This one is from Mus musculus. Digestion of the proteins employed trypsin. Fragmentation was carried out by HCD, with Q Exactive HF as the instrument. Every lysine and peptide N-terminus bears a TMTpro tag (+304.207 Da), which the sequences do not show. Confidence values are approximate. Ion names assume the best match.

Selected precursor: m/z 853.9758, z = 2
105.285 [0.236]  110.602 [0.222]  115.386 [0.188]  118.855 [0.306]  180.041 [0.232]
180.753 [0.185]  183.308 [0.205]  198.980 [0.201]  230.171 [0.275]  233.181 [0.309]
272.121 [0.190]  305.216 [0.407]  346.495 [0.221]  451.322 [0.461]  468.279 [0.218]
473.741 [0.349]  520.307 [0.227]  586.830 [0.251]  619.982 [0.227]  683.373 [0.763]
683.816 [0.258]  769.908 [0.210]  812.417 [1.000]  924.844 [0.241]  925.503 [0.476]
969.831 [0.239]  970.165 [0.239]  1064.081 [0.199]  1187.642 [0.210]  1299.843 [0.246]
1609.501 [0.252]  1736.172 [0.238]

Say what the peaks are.
451.322: y1 | 1187.642: y7 | 520.307: b2 | 683.373: b3 | 812.417: b4 | 925.503: b5 | 305.216: cleaved tag

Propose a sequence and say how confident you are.
SQYEIMAEK
How sure: 0.98

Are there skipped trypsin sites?
None.

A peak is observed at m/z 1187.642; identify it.
m/z 1187.642 is assigned as y7, that is, the last 7 residues (YEIMAEK), charge 1+.

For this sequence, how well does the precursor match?
Calculation gives m/z 853.9676, hence an error of +9.6 ppm.

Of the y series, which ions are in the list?
y1 and y7.